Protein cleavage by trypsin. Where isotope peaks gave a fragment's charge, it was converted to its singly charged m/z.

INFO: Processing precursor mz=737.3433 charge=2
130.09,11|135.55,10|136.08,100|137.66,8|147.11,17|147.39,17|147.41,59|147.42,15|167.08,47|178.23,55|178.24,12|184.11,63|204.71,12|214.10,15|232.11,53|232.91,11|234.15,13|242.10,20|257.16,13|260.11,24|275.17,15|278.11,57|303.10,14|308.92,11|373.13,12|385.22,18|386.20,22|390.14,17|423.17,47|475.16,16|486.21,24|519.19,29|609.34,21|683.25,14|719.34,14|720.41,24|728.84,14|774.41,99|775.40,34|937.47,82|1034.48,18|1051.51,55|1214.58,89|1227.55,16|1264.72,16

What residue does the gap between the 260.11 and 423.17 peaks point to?
The two peaks differ by 163.06; this matches tyrosine (Y), residue mass 163.06.

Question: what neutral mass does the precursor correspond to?
It is 1472.672 Da, since (m/z − 1.00728) × 2 gives that value.

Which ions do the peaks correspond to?
147.11	y1
275.17	y2
774.41	y7
937.47	y8
1051.51	y9
1214.58	y10
260.11	b2
423.17	b3
130.09	y1-NH3
257.16	y2-H2O
385.22	y3-H2O
386.20	y3-NH3
1034.48	y9-NH3
242.10	b2-H2O
683.25	b5-NH3
232.11	a2
728.84	p-NH3^2
278.11	internal YN
136.08	Y immonium

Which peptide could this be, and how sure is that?
1. QMYNYGNSLQQK, near certain

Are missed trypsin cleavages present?
Missed sites: 0.

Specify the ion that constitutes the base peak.
For m/z 136.08, the assignment is Y immonium: the immonium ion of tyrosine.

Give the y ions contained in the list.
y1, y2, y7, y8, y9 and y10.

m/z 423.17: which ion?
The m/z 423.17 peak is b3, meaning the first 3 residues (QMY), charge 1+.